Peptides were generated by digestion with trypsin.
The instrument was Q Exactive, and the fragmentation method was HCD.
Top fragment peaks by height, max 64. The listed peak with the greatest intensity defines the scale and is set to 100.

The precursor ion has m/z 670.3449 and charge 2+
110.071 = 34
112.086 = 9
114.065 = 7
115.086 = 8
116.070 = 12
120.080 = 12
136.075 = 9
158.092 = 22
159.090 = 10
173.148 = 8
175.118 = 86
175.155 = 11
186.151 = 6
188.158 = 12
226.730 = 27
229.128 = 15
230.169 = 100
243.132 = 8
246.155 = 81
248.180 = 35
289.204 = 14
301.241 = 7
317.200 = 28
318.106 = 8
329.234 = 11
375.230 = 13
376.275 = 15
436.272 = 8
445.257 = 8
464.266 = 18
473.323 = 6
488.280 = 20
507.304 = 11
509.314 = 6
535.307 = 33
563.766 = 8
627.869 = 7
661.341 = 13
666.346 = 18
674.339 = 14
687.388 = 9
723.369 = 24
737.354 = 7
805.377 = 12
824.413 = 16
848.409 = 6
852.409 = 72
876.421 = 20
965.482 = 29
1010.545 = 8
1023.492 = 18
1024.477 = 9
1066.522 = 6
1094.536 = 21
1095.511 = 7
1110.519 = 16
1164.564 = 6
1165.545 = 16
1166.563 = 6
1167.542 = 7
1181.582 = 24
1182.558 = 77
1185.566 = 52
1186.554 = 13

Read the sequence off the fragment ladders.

For precursor m/z 670.3449 and charge 2+: neutral mass 1338.675 Da.

Stepping through the y ions from the C-terminus, beginning from water plus a proton (19.018):
y1 175.118: +156.100 = R
y2 246.155: +71.037 = A
y4 488.280: +242.125 = tentatively E + L/I, order unknown
y6 674.339: +186.059 = tentatively A + D, or E + G, order unknown
y7 805.377: +131.038 = M
y8 876.421: +71.044 = A
y9 1023.492: +147.071 = F
Mass difference, last y ion to MH+: 316.19 = S with the terminal +229.16

From a start of one proton (1.007), the b ions read from the N-terminal end:
b1 317.200: +316.193 = S with the terminal +229.16
b2 464.266: +147.066 = F
b3 535.307: +71.041 = A
b4 666.346: +131.039 = M
b5 723.369: +57.023 = G
b6 852.409: +129.040 = E
b7 965.482: +113.073 = L/I
b8 1094.536: +129.054 = E
Beyond the last b ion, up to the whole peptide (MH+, less water): 227.14 = tentatively A + R, or L/I + N, or Q + V, order unknown

The peptide matched here is (tmt)-SFAMGELEAR; its mass is calculated as 1338.680 Da. Telling L from I takes more than these masses.

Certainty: almost certain, 99%
Peak labels:
230.169: cleaved tag
175.118: y1+
246.155: y2+
852.409: b6+
535.307: b3+
965.482: b7+
317.200: b1+
723.369: b5+
158.092: y1-NH3+
1094.536: b8+
488.280: y4+
876.421: y8+
666.346: b4+
1023.492: y9+
464.266: b2+
824.413: a6+
229.128: y2-NH3+
289.204: a1+
674.339: y6+
661.341: prec-H2O++
120.080: F immonium
805.377: y7+
507.304: a3+
112.086: R-NH3 immonium
436.272: a2+
243.132: internal-EL
318.106: internal-MGE